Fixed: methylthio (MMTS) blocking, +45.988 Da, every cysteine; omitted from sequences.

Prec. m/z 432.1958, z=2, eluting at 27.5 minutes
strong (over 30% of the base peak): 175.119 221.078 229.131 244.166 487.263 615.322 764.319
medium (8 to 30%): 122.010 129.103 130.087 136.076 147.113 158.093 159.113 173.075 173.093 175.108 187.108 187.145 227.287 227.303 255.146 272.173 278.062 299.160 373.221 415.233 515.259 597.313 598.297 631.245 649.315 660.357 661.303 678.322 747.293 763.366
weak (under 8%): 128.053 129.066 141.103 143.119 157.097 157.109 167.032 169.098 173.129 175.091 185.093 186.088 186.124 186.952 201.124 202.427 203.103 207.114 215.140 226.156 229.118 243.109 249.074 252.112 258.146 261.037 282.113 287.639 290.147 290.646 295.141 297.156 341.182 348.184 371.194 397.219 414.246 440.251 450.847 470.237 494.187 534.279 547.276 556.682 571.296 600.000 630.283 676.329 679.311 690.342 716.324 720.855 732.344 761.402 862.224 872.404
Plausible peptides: {"VCQNTPR": "99%"}
Mods: only the fixed ones
Precursor mass error: -2.2 ppm
Bond coverage: 6 of 6
Order not fixed by the main ion series: none
Marked peaks: y1-H2O = 157.109 | y1-NH3 = 158.093 | y1 = 175.119 | a2 = 221.078 | internal QN = 243.109 | b2 = 249.074 | y2-NH3 = 255.146 | y2 = 272.173 | internal CQ = 278.062 | y5-H2O 2+ = 299.160 | y3 = 373.221 | y4-NH3 = 470.237 | y4 = 487.263 | y5-H2O = 597.313 | y5-NH3 = 598.297 | y5 = 615.322 | y6-NH3 = 747.293 | y6 = 764.319

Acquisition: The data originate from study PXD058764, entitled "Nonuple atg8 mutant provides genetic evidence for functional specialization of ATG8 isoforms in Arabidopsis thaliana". Organism: Arabidopsis thaliana. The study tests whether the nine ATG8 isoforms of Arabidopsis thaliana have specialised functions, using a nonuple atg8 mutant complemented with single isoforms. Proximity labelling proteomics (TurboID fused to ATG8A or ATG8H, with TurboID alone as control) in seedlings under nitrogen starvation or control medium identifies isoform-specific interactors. Experimental condition: strain: Col-0; material: seedlings, 7-day-old; extract: streptavidin pull-down of biotinylated proteins, on-bead trypsin digest. Digestion: trypsin. For these measurements the instrument was Orbitrap Exploris 480 and fragmentation was done by HCD.